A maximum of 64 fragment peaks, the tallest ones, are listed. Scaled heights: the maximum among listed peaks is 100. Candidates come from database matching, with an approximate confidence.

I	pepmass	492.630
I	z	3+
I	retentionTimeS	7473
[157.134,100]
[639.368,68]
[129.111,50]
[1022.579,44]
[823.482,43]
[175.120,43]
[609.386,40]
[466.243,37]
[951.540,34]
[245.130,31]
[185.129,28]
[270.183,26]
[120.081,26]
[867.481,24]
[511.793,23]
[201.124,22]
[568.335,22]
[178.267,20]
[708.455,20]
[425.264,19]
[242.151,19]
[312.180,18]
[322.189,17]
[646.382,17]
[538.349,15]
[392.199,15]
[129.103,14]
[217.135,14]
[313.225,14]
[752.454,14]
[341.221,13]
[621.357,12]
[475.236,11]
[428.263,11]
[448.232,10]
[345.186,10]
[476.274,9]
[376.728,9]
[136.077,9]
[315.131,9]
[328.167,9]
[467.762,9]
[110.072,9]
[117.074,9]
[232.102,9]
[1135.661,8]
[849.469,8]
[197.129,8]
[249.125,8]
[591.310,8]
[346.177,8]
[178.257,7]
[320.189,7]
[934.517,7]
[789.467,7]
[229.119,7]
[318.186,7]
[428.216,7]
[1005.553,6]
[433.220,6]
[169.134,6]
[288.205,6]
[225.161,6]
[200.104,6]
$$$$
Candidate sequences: {"AIGVIAQDVALLHR": "secure, 99%"}
Mods: none; Chemical formula: C66H114N20O18; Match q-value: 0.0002; Measured neutral mass: 1474.868 Da; Order not shown by the fragments: A1-I2
Matched peaks: 110.072 = imm H | 157.134 = a2 | 175.120 = y1 | 185.129 = b2 | 200.104 = internal-AQ | 242.151 = b3 | 270.183 = internal-IGV | 312.180 = y2 | 313.225 = a4 | 315.131 = internal-AQD | 341.221 = b4 | 425.264 = y3 | 428.216 = internal-IAQD | 467.762 = y8-NH3^2+ | 476.274 = y8^2+ | 511.793 = y9^2+ | 538.349 = y4 | 568.335 = y10^2+ | 609.386 = y5 | 646.382 = y12^2+ | 708.455 = y6 | 823.482 = y7 | 934.517 = y8-NH3 | 951.540 = y8 | 1005.553 = y9-NH3 | 1022.579 = y9 | 1135.661 = y10

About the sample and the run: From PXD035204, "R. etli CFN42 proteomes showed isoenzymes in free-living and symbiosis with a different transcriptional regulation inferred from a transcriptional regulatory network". The biological material was derived from Rhizobium etli CFN 42. Conditions of this sample: strain: CFN42; material: bacteroids from root nodules; setting: symbiosis with Phaseolus vulgaris; time: 18 days post-inoculation. Digest: trypsin. Run on LTQ, fragmented with HCD.